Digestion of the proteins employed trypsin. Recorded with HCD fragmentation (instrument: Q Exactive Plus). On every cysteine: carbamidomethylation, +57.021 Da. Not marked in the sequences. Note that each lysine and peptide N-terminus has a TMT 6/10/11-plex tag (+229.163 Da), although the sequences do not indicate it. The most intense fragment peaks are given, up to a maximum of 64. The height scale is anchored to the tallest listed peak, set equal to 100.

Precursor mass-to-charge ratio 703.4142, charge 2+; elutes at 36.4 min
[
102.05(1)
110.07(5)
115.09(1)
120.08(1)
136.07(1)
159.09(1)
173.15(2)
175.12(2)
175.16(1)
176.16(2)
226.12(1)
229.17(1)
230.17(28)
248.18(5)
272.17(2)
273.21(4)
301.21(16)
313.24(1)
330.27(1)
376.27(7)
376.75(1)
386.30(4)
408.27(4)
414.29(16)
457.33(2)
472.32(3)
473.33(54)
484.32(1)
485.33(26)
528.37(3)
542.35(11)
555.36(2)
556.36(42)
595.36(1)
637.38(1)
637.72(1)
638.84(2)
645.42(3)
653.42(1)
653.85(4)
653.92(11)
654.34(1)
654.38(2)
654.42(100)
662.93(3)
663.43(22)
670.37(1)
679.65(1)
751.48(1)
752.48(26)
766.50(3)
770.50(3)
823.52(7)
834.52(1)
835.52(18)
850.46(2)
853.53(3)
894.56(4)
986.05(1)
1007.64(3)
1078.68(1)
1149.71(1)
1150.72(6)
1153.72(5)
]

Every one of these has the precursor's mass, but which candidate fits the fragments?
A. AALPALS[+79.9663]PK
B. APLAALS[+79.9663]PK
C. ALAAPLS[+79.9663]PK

The peptide is ALAAPLS[+79.9663]PK (C). b and y ions matched: 6 for A, 5 for B and 9 for C.

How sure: 99%
Peak identities: tag ion (230.17); a1 (273.21); b1 (301.21); y1 (376.27); y5-98(2+) (376.75); a2 (386.30); b2 (414.29); a3 (457.33); y2 (473.33); b3 (485.33); a4 (528.37); y3-98 (542.35); b4 (556.36); b5 (653.42); precursor-98(2+) (654.42); y5-98 (752.48); b6 (766.50); y6-98 (823.52); b7-98 (835.52); y5 (850.46); y7-98 (894.56); y8-98 (1007.64)